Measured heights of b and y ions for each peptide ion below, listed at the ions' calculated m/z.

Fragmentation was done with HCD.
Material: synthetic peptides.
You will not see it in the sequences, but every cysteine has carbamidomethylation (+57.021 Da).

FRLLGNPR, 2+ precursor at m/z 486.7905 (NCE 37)
175.119 (28) [y1],
272.172 (24) [y2],
304.177 (27) [b2],
386.215 (4) [y3],
413.256 (15) [y7(2+)],
417.261 (5) [b3],
443.236 (53) [y4],
530.345 (9) [b4],
556.320 (58) [y5],
587.366 (18) [b5],
669.404 (100) [y6],
701.409 (71) [b6],
798.462 (6) [b7]

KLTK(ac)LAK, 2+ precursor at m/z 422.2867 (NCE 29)
147.113 (32) [y1],
218.150 (19) [y2],
242.186 (8) [b2],
331.234 (19) [y3],
343.234 (2) [b3],
501.340 (13) [y4],
513.340 (15) [b4],
602.387 (100) [y5],
626.424 (11) [b5],
697.461 (18) [b6],
715.471 (81) [y6]

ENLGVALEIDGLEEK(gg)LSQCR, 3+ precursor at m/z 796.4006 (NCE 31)
175.119 (13) [y1],
244.093 (78) [b2],
335.150 (22) [y2],
357.177 (17) [b3],
414.198 (17) [b4],
453.235 (3) [y6(2+)],
463.208 (20) [y3],
513.267 (12) [b5],
517.756 (2) [y7(2+)],
550.240 (76) [y4],
582.277 (6) [y8(2+)],
584.304 (3) [b6],
638.819 (4) [y9(2+)],
663.324 (47) [y5],
667.330 (16) [y10(2+)],
724.844 (22) [y11(2+)],
781.386 (34) [y12(2+)],
845.907 (36) [y13(2+)],
902.449 (46) [y14(2+)],
905.462 (31) [y6],
937.967 (100) [y15(2+)],
987.502 (15) [y16(2+)],
1016.012 (46) [y17(2+)],
1034.505 (34) [y7],
1072.554 (14) [y18(2+)],
1163.547 (46) [y8],
1276.631 (9) [y9],
1333.653 (32) [y10],
1448.680 (33) [y11],
1561.764 (13) [y12],
1690.807 (5) [y13]

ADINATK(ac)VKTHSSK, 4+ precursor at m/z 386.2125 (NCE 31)
147.113 (89) [y1],
187.071 (51) [b2],
234.145 (33) [y2],
300.155 (7) [b3],
321.177 (60) [y3],
344.193 (7) [y6(2+)],
393.727 (24) [y7(2+)],
414.198 (21) [b4],
458.236 (33) [y4],
478.780 (54) [y8(2+)],
529.304 (100) [y9(2+)],
559.283 (62) [y5],
564.822 (83) [y10(2+)],
621.844 (90) [y11(2+)],
687.378 (76) [y6],
786.447 (78) [y7],
956.552 (35) [y8],
1057.600 (21) [y9]

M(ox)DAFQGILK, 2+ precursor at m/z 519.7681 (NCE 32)
147.113 (67) [y1],
260.197 (63) [y2],
263.070 (88) [b2],
334.107 (55) [b3],
353.218 (3) [y6(2+)],
373.281 (6) [y3],
430.302 (64) [y4],
446.250 (9) [y8(2+)],
481.175 (6) [b4],
558.361 (42) [y5],
609.234 (3) [b5],
666.255 (8) [b6],
705.429 (100) [y6],
776.466 (69) [y7],
779.339 (4) [b7],
891.493 (43) [y8]

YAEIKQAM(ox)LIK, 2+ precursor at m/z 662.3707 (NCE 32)
147.113 (56) [y1],
235.108 (84) [b2],
260.197 (20) [y2],
364.150 (100) [b3],
373.281 (7) [y3],
424.257 (13) [y7(2+)],
476.234 (19) [b8(2+)],
477.234 (16) [b4],
480.799 (11) [y8(2+)],
520.316 (8) [y4],
532.776 (8) [b9(2+)],
545.320 (20) [y9(2+)],
580.839 (28) [y10(2+)],
591.353 (17) [y5],
719.412 (36) [y6],
733.388 (10) [b6],
804.425 (9) [b7],
847.507 (47) [y7],
951.460 (17) [b8],
960.591 (28) [y8],
1064.544 (16) [b9],
1089.634 (10) [y9],
1160.671 (4) [y10],
1177.629 (8) [b10]

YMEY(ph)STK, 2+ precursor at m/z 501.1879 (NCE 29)
147.113 (4) [y1],
248.160 (3) [y2],
295.111 (11) [b2],
335.193 (6) [y3],
419.656 (10) [y6(2+)],
424.154 (2) [b3],
578.222 (20) [y4],
707.265 (100) [y5],
838.305 (72) [y6]